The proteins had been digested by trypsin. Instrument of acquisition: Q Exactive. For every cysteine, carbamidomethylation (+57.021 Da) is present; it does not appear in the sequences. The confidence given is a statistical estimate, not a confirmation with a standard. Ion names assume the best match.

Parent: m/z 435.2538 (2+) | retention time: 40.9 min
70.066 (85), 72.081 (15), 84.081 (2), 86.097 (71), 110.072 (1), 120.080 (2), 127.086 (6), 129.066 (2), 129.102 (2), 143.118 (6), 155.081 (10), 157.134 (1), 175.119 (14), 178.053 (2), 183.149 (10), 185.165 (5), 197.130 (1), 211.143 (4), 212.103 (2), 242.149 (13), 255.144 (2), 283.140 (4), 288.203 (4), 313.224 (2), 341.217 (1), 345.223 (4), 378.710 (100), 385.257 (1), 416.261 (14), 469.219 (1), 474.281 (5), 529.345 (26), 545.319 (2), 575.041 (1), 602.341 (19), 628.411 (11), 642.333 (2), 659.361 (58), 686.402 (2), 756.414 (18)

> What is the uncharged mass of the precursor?
That works out to 868.493 Da: (m/z − 1.00728) × 2.

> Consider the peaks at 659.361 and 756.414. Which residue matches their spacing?
Gap 97.053: proline (P), residue mass 97.053.

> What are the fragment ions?
y1+	175.119
y2+	288.203
y3+	474.281
y4+	545.319
y5+	602.341
y6+	659.361
y7+	756.414
y7++	378.710
b2+	211.143
y6-NH3+	642.333
a2+	183.149
PG-CO internal	127.086
PG internal	155.081
PGG internal	212.103
PGGA internal	283.140
PGGAW internal	469.219
Imm-P	70.066
Imm-L/I	86.097

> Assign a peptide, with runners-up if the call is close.
LPGGAWLR (secure, 99%)
Probable co-eluting peptide: AGLVIAGLR (2+, m/z 435.28): b2+ 129.066, b3+ 242.149, b4+ 341.217, y3+ 345.223, y4+ 416.261, y5+ 529.345, y6+ 628.411